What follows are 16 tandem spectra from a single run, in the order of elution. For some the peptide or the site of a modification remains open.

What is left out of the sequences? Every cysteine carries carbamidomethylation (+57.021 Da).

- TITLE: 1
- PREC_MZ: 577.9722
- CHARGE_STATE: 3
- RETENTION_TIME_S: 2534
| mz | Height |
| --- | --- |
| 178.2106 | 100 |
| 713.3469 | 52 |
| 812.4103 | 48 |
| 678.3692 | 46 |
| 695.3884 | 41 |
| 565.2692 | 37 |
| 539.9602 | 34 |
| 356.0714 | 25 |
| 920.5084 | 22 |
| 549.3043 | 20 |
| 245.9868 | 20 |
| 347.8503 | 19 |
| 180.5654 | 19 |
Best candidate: HVAEQLK(+114.04)VSQTYSK [high]
Modifications: a diglycine remnant of ubiquitin on K7 | Calculated mass: 1730.8951 Da
Peak annotations:
y6 713.3469
y7 812.4103
b5 565.2692
b6 678.3692
b7 920.5084

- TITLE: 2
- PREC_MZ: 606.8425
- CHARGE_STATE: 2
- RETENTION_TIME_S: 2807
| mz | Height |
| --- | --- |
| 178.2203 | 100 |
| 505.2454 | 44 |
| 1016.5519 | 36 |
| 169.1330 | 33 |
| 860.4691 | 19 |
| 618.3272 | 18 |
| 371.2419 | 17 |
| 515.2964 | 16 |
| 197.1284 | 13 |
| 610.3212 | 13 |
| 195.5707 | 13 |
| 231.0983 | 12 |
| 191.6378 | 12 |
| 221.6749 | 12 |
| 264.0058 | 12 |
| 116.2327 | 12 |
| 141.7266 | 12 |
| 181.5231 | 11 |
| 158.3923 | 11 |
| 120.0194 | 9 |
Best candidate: PVGVK(+114.04)IPTCK [high]
Modifications: a diglycine remnant of ubiquitin on K5 | Calculated mass: 1211.6696 Da
Peak annotations:
y4 505.2454
y5 618.3272
y6 860.4691
y8 1016.5519
b2 197.1284
a2 169.1330

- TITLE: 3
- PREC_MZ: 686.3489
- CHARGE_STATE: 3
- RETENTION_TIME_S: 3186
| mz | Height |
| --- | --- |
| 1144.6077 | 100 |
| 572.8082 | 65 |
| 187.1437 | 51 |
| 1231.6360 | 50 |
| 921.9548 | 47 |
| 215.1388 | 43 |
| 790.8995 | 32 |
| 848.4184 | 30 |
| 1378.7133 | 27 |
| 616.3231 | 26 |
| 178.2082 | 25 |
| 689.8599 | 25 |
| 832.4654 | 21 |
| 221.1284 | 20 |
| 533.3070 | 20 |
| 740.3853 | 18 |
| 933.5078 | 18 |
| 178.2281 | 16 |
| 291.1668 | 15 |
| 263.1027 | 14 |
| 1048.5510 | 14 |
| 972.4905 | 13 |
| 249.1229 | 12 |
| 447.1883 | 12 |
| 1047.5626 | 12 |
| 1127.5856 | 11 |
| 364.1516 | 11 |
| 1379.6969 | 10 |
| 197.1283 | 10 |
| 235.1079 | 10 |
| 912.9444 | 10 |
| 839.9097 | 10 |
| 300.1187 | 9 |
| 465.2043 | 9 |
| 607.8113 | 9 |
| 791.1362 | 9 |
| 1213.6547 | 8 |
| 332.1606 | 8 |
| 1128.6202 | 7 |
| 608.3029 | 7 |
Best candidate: unidentified

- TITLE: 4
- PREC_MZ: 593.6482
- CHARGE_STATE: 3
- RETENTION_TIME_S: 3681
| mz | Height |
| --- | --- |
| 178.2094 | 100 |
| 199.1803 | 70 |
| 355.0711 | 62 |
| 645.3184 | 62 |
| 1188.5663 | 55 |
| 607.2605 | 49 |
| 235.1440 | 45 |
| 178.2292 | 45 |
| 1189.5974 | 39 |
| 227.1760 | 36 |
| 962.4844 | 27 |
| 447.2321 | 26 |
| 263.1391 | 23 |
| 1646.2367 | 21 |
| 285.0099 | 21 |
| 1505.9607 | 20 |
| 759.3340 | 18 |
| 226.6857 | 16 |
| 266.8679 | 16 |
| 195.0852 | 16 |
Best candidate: LLYVTPEK(+114.04)ICASNR with an M+1 precursor [high]
Modifications: a diglycine remnant of ubiquitin on K8 | Calculated mass: 1776.9193 Da
Peak annotations:
y4 447.2321
y5 607.2605
y7 962.4844
y10^2 645.3184
b2 227.1760
a2 199.1803
int(YV-CO) 235.1440
int(YV) 263.1391

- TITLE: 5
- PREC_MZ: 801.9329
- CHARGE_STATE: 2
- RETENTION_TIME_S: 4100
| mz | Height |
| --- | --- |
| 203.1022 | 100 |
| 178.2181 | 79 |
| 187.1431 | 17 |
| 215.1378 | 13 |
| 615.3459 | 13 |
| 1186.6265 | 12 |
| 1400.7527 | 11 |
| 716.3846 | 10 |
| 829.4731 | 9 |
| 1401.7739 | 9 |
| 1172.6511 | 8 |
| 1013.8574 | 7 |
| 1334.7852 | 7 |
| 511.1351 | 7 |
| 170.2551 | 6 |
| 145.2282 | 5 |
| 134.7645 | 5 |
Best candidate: TLTGK(+114.04)TITLEVEPS [high]
Modifications: a diglycine remnant of ubiquitin on K5 | Calculated mass: 1601.8512 Da
Peak annotations:
y2 203.1022
b2 215.1378
b5 615.3459
b6 716.3846
b7 829.4731
b10 1172.6511
b12 1400.7527
a2 187.1431

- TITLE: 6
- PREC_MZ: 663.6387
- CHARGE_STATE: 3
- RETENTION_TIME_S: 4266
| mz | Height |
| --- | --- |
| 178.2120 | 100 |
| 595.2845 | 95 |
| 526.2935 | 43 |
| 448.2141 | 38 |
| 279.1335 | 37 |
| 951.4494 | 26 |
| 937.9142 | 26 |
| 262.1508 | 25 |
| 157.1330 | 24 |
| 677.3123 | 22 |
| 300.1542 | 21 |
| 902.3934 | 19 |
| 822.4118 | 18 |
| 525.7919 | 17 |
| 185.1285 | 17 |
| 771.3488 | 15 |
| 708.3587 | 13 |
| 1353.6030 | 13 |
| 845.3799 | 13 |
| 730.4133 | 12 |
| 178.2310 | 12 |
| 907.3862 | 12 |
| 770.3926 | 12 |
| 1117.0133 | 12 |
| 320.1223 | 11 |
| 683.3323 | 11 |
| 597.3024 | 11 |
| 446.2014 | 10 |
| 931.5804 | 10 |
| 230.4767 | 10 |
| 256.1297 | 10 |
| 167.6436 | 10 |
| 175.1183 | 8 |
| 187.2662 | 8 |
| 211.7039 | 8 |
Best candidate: IADFGMCK(+114.04)ENIFGESR with an M+1 precursor [very high]
Modifications: a diglycine remnant of ubiquitin on K8 | Calculated mass: 1986.8928 Da
Peak annotations:
y1 175.1183
y2 262.1508
y4 448.2141
y5 595.2845
y6 708.3587
y7 822.4118
y8 951.4494
y9^2 597.3024
y10 1353.6030
y10^2 677.3123
y12^2 771.3488
y14^2 902.3934
y15^2 937.9142
b2 185.1285
b3 300.1542
b15^2 907.3862
a2 157.1330
int(DFG) 320.1223

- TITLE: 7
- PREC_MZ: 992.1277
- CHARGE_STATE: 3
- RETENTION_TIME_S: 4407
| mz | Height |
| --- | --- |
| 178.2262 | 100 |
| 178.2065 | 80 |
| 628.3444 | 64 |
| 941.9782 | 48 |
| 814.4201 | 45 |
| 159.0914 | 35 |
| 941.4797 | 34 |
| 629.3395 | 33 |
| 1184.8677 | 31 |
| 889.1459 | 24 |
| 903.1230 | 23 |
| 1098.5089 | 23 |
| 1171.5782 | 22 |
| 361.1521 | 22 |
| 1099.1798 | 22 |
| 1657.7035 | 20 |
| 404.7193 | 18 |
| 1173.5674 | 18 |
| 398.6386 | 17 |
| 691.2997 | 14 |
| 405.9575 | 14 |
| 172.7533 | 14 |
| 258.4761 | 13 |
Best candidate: SSWASEEEANPAATK(+114.04)QEEVWPALGDR with an M+2 precursor [low]
Peak annotations:
y6 628.3444
y7 814.4201
y10 1171.5782
y16^2 941.4797
b3 361.1521
immonium W 159.0914
y16^2 13C 941.9782

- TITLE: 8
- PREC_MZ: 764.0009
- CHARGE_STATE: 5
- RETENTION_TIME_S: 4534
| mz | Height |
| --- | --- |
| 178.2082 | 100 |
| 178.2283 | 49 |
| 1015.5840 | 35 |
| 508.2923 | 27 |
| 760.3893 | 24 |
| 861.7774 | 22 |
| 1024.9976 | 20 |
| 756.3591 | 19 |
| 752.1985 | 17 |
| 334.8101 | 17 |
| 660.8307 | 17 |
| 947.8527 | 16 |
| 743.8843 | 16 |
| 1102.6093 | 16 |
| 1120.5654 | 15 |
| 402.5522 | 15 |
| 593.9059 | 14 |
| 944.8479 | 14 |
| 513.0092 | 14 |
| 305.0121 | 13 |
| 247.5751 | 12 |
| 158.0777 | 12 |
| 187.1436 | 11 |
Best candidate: SHSLSQHTATSSK(+114.04)KPAFNLSAFGTLSPSLGNSSILK with an M+1 precursor [very low] or SHSLSQHTATSSKK(+114.04)PAFNLSAFGTLSPSLGNSSILK with an M+1 precursor [very low]
These differ only in where the modification sits.
Peak annotations, taking the likeliest candidate:
y3^2 187.1436
y10 1015.5840
y10^2 508.2923
y11 1102.6093
precursor-NH3^5 760.3893

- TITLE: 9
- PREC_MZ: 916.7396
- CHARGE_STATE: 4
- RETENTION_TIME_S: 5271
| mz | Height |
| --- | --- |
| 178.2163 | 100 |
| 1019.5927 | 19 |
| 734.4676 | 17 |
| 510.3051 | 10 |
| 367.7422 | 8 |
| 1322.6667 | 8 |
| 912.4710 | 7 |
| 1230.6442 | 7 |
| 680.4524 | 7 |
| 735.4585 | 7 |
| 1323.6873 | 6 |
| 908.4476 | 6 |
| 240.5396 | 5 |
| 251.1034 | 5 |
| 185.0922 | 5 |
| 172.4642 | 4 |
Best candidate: YSTTWKPLNPNSWLYHAK(+114.04)LLDPSTPVHILR with an M+2 precursor [very low] or YSTTWK(+114.04)PLNPNSWLYHAKLLDPSTPVHILR with an M+2 precursor [very low]
These differ only in where the modification sits.
Peak annotations, taking the likeliest candidate:
y6 734.4676
y6^2 367.7422
y9 1019.5927
y9^2 510.3051
b2 251.1034

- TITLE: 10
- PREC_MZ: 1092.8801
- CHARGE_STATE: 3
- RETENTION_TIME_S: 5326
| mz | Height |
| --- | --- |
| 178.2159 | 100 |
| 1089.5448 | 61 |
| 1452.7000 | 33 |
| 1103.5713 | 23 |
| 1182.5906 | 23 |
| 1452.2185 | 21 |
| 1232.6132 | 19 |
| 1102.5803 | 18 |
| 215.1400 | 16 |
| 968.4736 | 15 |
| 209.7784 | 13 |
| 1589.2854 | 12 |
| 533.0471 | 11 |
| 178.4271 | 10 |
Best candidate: TLGTPDEVVWPGVTSMPDYKPSFPK(+114.04)WAR with an M+1 precursor [low]
Peak annotations:
y8 1102.5803
y18^2 1089.5448
y19^2 1182.5906
y24^2 1452.2185
b2 215.1400

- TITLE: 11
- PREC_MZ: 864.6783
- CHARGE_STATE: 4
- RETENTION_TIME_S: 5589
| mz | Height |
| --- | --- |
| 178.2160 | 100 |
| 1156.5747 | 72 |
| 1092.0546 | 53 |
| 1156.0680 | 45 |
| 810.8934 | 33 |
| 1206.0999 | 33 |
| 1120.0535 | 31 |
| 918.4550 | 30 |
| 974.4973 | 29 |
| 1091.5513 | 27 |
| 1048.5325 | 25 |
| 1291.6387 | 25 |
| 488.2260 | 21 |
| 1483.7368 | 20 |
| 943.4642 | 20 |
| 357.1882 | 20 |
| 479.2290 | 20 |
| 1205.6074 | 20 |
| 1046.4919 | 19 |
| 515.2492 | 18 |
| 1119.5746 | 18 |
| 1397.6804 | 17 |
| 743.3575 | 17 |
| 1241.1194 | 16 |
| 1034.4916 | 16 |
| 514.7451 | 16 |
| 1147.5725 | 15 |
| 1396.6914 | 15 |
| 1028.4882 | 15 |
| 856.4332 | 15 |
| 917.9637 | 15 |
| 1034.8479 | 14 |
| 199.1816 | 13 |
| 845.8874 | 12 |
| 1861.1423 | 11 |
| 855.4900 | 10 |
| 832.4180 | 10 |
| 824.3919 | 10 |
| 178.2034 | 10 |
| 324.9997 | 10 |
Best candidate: NK(+114.04)MN(+0.98)GTLTAVESFLTIHSGPEGLSIHDGTWK [high]
Modifications: a diglycine remnant of ubiquitin on K2 and deamidation on N4 | Calculated mass: 3454.6827 Da
Peak annotations:
y6 743.3575
y7 856.4332
y8 943.4642
y13 1396.6914
y14 1483.7368
y15^2 810.8934
y17^2 917.9637
y18^2 974.4973
y20^2 1091.5513
y21^2 1156.0680
y22^2 1205.6074
y23^2 1241.1194
y24^2 1291.6387
b2 357.1882
b3 488.2260
b9 1046.4919
b16^2 918.4550
y21-NH3^2 1147.5725
b8-H2O^2 479.2290
b9-H2O 1028.4882
b9-H2O^2 514.7451
b9-H2O^2 13C 515.2492
y20^2 13C 1092.0546
y21^2 13C 1156.5747
y22^2 13C 1206.0999

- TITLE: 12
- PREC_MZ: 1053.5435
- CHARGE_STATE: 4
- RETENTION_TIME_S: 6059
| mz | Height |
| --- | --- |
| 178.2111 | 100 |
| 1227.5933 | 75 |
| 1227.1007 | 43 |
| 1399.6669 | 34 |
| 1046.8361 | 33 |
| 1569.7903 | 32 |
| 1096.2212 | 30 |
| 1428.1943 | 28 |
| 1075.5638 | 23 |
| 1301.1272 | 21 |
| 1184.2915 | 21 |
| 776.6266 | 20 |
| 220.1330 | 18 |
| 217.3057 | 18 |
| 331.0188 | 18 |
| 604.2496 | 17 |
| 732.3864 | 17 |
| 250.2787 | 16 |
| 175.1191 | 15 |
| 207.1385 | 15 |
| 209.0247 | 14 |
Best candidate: LGTLATALLAFPSVGPTFPTYYAHADTLCSVK(+114.04)SEEVLR with an M+1 precursor [low]
Peak annotations:
y1 175.1191
y6 732.3864
y20^2 1227.1007
y23^2 1399.6669
y24^2 1428.1943
y27^2 1569.7903
y27^3 1046.8361
y20^2 13C 1227.5933

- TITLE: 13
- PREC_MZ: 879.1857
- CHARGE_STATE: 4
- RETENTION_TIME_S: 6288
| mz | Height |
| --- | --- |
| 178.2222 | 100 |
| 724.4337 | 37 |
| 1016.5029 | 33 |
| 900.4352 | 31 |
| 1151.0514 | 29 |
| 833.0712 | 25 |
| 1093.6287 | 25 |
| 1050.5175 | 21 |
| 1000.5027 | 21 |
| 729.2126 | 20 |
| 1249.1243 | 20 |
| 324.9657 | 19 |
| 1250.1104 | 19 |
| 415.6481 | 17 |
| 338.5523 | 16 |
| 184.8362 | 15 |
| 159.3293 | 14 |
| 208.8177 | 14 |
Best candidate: LNK(+114.04)DNLGFPVSDWLFSMWHYSHPPLLER with an M+1 precursor [low]
Peak annotations:
y6 724.4337
y14^2 900.4352
y18^2 1151.0514
y20^2 1249.1243
y20^3 833.0712
b8 1016.5029

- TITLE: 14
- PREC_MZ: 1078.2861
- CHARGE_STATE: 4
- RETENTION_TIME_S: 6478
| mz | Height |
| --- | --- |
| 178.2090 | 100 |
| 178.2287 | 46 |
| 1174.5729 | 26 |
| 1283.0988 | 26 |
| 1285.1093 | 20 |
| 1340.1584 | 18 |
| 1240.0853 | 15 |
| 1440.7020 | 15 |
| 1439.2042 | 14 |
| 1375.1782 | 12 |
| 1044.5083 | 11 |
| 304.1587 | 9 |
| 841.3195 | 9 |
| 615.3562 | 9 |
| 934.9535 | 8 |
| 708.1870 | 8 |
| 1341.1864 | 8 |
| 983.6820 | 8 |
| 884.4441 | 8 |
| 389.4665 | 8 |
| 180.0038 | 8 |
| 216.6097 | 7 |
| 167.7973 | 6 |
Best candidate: GIGTVTFEQSIEAVQAISMFNGQLLFDRPMHVK(+114.04)MDER with an M+1 precursor [low]
Peak annotations:
y2 304.1587
y20^2 1283.0988
y22^2 1375.1782
y23^2 1439.2042

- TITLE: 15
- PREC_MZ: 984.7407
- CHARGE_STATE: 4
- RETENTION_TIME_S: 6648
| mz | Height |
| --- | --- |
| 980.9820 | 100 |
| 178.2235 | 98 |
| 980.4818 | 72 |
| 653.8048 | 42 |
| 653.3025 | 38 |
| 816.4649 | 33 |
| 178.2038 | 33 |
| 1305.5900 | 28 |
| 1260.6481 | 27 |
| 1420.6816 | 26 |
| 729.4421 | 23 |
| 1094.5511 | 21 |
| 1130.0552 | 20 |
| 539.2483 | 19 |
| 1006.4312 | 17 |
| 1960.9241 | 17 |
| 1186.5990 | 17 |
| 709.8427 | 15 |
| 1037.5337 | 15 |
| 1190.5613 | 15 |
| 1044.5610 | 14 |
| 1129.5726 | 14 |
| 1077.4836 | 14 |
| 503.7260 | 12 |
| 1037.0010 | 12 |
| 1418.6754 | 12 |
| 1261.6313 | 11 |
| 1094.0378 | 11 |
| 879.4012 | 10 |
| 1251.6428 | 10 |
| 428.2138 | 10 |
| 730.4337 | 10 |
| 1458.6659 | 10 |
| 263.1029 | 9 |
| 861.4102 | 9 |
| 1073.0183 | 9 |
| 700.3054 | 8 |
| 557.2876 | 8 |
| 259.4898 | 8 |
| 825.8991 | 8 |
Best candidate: NFSGK(+114.04)DDIQALDIFLAN(+0.98)LPEAKCSEEVSPMQLIK [high] or N(+0.98)FSGK(+114.04)DDIQALDIFLANLPEAKCSEEVSPMQLIK [very low]
Modifications: a diglycine remnant of ubiquitin on K5 and deamidation on N17 | Calculated mass: 3934.9333 Da
Peak annotations, taking the likeliest candidate:
y6 729.4421
y7 816.4649
y9 1044.5610
y11 1260.6481
y12 1420.6816
y18^2 1037.5337
y19^2 1073.0183
y20^2 1129.5726
b10 1190.5613
b12 1418.6754
b12^2 709.8427
b19^2 1094.5511
b17-NH3 1960.9241
b17-NH3^2 980.9820
b18-H2O^2 1037.0010
precursor-NH3^4 980.4818
int(DIQA) 428.2138

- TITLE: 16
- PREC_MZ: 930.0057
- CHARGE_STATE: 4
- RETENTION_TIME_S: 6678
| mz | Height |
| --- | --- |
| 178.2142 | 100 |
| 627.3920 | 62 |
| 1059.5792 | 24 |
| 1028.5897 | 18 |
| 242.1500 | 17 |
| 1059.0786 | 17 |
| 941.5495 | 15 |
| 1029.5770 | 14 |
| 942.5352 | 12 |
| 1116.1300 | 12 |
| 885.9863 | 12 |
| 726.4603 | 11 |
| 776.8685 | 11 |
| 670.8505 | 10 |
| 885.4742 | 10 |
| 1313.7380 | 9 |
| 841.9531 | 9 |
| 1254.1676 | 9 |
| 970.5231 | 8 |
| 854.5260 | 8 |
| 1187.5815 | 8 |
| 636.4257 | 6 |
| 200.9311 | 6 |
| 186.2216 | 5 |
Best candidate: LQSVQALTEIQEFISFISK(+114.04)QGNLSSQVPLK(+114.04)R [very low]
Peak annotations:
y4 627.3920
y5 726.4603
y6 854.5260
y7 941.5495
y8 1028.5897
y13^2 841.9531
y14^2 885.4742
y17^2 1059.0786
b2 242.1500
b9 970.5231
y17^2 13C 1059.5792

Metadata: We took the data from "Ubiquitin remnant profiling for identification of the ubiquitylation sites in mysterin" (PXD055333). The origin of the sample is Homo sapiens. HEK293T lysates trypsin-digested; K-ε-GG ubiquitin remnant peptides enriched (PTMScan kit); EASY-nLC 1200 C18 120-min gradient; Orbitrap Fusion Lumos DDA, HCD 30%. Experimental condition: strain: HEK293T; material: cells; genotype: mysterin RING finger mutant (H4014N) overexpression; extract: K-ε-GG ubiquitin remnant peptide enrichment. Digestion enzyme: trypsin. Instrument = Orbitrap Fusion Lumos; fragmentation = HCD.